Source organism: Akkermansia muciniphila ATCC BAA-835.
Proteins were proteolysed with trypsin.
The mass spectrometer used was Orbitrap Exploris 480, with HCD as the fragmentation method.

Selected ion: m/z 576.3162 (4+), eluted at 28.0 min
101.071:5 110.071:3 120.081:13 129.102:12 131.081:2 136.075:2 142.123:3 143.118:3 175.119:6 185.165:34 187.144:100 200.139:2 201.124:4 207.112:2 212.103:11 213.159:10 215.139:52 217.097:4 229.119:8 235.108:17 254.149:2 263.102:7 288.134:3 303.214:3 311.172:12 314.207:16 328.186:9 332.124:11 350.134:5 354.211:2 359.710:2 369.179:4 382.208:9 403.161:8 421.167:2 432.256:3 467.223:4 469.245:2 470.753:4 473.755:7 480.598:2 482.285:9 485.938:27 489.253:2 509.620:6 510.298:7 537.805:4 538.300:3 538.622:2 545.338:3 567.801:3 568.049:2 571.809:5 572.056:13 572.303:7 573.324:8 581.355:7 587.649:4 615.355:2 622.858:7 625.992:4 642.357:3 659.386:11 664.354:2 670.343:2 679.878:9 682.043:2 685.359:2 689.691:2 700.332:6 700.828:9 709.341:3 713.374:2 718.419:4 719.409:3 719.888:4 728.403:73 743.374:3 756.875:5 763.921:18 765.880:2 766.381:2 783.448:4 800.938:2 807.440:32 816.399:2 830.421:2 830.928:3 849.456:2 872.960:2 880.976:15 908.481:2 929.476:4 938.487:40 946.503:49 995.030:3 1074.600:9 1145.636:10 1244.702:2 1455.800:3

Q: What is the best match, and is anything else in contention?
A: TIVIDFSAPNVAKPMHVGHIR
Reliability: 0.99
Close rivals: none close

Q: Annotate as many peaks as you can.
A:
- 110.07: imm. H
- 120.08: imm. F
- 175.12: y1
- 185.17: IV-CO internal
- 187.14: a2
- 200.14: AK internal
- 201.12: ID-CO internal
- 207.11: FS-CO internal
- 212.10: PN internal
- 213.16: IV internal
- 215.14: b2
- 217.10: FS-H2O internal
- 229.12: ID internal
- 235.11: FS internal
- 263.10: DF internal
- 311.17: PNV internal
- 314.21: b3
- 328.19: VID internal
- 332.12: DFS-H2O internal
- 350.13: DFS internal
- 359.71: y6^2+
- 382.21: APNV internal
- 473.76: y8^2+
- 482.29: y4
- 485.94: y13^3+
- 509.62: y14^3+
- 537.81: y9^2+
- 538.62: y15^3+
- 571.81: prec-H2O^4+
- 572.06: prec-NH3^4+
- 572.30: prec-NH3^4+ isotope
- 573.32: y10^2+
- 581.36: y5
- 587.65: y16^3+
- 622.86: y11^2+
- 625.99: y17^3+
- 679.88: y12^2+
- 718.42: y6
- 719.89: y13-NH3^2+
- 728.40: y13^2+
- 763.92: y14^2+
- 807.44: y15^2+
- 849.46: y7
- 880.98: y16^2+
- 929.48: y8-NH3
- 938.49: y17^2+
- 946.50: y8
- 995.03: y18^2+
- 1074.60: y9
- 1145.64: y10
- 1244.70: y11
- 1455.80: y13

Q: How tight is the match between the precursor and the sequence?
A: From the calculated m/z, 576.3177, an error of -2.6 ppm follows.

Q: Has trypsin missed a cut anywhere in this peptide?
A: No, none.

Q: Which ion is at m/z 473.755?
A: The peak at m/z 473.755 is y8^2+: the last 8 residues (PMHVGHIR), charge 2+.

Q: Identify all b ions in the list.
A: b2 and b3.